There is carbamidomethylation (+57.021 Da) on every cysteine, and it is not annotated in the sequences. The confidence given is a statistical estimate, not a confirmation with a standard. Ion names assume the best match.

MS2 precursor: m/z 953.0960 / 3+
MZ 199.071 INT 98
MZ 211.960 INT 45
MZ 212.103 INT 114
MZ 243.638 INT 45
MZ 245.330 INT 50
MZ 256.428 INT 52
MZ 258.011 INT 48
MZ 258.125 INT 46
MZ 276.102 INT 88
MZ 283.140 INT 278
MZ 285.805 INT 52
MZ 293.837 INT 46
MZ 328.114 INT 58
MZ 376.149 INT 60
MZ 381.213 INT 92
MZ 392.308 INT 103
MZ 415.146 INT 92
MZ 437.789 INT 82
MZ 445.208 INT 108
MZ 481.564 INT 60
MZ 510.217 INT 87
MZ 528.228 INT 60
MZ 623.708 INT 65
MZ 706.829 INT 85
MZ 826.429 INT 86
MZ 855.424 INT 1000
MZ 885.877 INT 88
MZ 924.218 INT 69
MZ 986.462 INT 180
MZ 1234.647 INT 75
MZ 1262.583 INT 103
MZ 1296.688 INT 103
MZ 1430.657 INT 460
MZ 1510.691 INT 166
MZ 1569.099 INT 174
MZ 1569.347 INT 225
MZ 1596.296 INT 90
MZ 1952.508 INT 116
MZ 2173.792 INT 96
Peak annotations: {"199.071": "b2-H2O", "258.125": "internal WA", "276.102": "internal AM[Oxidation]G", "328.114": "b3-H2O", "376.149": "internal PYD", "381.213": "y3", "415.146": "b4-H2O", "445.208": "internal PAFE", "528.228": "b5-H2O", "706.829": "y12-H2O²⁺", "855.424": "y7", "986.462": "y8", "1262.583": "y10", "1430.657": "y12"}
Putative peptide: ESESIVYSWAM[Oxidation]GAPAFEMPYDVSFK
Reliability: tentative, 60%

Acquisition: Organism: Schistosoma mansoni. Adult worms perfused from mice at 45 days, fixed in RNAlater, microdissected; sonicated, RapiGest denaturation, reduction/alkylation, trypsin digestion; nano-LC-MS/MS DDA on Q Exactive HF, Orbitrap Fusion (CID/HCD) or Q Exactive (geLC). Digested with trypsin.